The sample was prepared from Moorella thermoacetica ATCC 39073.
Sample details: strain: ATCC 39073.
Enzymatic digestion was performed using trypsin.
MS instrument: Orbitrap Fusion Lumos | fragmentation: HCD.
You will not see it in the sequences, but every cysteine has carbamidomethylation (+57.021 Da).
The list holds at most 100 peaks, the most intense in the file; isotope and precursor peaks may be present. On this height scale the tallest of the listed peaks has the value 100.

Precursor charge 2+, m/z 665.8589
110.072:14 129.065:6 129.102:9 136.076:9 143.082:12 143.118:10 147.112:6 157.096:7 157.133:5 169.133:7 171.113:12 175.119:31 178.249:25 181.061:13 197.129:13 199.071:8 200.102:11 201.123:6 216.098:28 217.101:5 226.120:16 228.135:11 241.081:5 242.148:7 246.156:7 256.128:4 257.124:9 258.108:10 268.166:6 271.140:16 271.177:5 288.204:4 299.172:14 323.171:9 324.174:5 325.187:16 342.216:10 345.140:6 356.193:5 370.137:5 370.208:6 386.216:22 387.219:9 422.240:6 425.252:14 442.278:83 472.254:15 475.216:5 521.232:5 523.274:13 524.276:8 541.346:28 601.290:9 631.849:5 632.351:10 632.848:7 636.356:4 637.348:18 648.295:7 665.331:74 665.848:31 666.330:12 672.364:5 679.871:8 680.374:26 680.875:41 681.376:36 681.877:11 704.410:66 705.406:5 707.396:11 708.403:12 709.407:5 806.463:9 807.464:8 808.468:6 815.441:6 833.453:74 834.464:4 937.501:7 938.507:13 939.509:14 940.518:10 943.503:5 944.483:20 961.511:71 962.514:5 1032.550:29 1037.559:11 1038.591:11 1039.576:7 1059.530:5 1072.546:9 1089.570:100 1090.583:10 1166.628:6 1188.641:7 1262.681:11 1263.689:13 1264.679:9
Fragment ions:
129.065 int GA
129.102 int VG-28
136.076 imm. Y
143.082 b2
143.118 int AV-28
157.096 int VG
169.133 int VP-28
171.113 int AV
175.119 y1
197.129 int VP
200.102 int AQ
228.135 int AVG
242.148 b3
246.156 y2
257.124 int GAQ
258.108 int QE
268.166 int PVA
271.177 a4
299.172 b4
342.216 a5
356.193 int VGAQ
370.208 b5
425.252 y4-17
442.278 y4
472.254 y8-18^2+
541.346 y5
704.410 y6
815.441 y7-18
833.453 y7
943.503 y8-18
944.483 y8-17
961.511 y8
962.514 y8 13C
1032.550 y9
1072.546 y10-17
1089.570 y10
1090.583 y10 13C
1188.641 y11
Rank 1: AAVGAQEYVPVAR 0.99
PTMs: none; Molecular formula: C59H95N17O18; Calculated mass: 1329.7041 Da; Precursor mass error: -0.6 ppm; Share of listed intensity explained: 51%; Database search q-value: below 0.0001; Observed mass: 1329.703 Da; Order not fixed by the main ion series: P10-V11